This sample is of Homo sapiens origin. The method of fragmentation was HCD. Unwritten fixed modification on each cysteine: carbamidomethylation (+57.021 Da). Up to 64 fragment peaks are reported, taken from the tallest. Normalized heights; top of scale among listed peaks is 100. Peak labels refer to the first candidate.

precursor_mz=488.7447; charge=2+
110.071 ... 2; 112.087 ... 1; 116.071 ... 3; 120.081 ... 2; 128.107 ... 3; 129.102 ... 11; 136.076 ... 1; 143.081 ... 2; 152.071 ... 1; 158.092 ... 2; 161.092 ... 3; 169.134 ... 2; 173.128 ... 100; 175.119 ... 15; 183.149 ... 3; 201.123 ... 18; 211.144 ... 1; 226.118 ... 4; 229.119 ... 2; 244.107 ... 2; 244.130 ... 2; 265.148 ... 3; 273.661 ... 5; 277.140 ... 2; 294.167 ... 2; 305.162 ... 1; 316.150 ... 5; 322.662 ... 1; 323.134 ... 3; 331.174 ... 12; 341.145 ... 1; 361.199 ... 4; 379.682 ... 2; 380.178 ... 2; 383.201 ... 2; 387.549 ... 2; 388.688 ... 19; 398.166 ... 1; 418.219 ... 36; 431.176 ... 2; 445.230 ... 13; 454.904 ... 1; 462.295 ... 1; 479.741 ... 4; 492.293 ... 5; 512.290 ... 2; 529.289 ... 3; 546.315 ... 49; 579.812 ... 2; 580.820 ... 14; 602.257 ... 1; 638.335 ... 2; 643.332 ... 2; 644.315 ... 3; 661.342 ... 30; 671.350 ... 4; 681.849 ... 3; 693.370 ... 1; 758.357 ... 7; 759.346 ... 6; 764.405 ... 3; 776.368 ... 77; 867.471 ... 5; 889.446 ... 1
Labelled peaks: a2 (173.128); y6 (776.368); y4 (546.315); y3 (418.219); y5 (661.342); y6^2 (388.688); b2 (201.123); y1 (175.119); y7^2 (445.230); y5^2 (331.174); y6-H2O (758.357); y6-NH3 (759.346); y4^2 (273.661); b3 (316.150); y2 (361.199); precursor-H2O^2 (479.741); y4-NH3^2 (265.148); y4-NH3 (529.289); y5-NH3 (644.315); y1-NH3 (158.092); y6-NH3^2 (380.178); y6-H2O^2 (379.682); int. LD (229.119); int. DK (244.130); b4 (431.176); int. GW (244.107); y5-H2O (643.332); y7 (889.446); y5-NH3^2 (322.662); Imm-R-NH3 (112.087)
Candidate peptides:
* SLDDKGWR [99%]
Theoretical neutral mass: 975.4774 Da
Intensity explained: 81%
Backbone bonds with an ion: 7 of 7
Species: Homo sapiens
Order not shown by the fragments: none